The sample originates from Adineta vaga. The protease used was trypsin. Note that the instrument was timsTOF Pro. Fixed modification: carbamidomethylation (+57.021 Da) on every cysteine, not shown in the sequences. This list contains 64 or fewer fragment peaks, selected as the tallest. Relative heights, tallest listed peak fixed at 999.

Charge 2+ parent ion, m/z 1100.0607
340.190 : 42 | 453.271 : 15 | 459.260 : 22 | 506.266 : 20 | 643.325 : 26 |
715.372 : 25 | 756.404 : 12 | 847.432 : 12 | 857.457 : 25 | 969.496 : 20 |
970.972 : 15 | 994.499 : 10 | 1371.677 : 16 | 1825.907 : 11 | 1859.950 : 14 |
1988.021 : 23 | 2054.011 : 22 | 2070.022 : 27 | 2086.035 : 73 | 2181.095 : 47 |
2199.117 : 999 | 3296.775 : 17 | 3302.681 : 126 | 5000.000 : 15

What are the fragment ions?
2199.117	precursor
2086.035	y17
340.190	b3
643.325	y5
857.457	y7
715.372	b6
506.266	y4
969.496	b16 2+
1371.677	y11
453.271	b4
1859.950	y15
847.432	b14 2+
756.404	y6

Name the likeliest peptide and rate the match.
IPEIFDLTFEHTLHMIDK
How sure: 99%